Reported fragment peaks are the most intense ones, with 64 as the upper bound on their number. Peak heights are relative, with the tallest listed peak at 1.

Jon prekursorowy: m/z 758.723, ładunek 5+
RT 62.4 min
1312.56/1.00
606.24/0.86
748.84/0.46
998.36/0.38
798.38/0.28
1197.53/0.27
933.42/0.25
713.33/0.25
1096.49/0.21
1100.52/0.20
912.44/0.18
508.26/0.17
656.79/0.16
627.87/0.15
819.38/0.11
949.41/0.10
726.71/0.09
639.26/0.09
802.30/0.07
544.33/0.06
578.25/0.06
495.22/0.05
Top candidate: GRS[Phospho]PQPPAEEDEDDFDDTLVAIDTYNC[Carbamidomethyl]DLHFK
Probability: 90%
Other candidates: nothing close
Modified residues: phosphorylation on S3 and carbamidomethylation on C27; Explained intensity: 78%; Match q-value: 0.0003; Organism: Homo sapiens; Order not shown by the fragments: G1-Q5, P6-D14, F15-L19, C27-D28, L29-K32
Marked peaks: 508.26 is b(5)-H3PO4; 544.33 is y(4); 606.24 is b(5); 639.26 is internal PPAEED; 656.79 is y(10)++; 713.33 is y(11)++; 748.84 is y(12)++; 798.38 is y(13)++; 802.30 is b(14)++; 819.38 is y(6); 933.42 is y(7); 1096.49 is y(8); 1197.53 is y(9); 1312.56 is y(10)

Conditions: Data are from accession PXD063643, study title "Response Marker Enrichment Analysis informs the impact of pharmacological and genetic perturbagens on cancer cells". The sample was obtained from Homo sapiens. Experimental condition: strain: P31/FUJ; material: acute myeloid leukaemia cell line cells; health: acute myeloid leukaemia; treatment: cytarabine; dose: 2 µM; time: 6 h; extract: phosphopeptide enrichment (TiO2). The protease here was trypsin. Acquired on Q Exactive.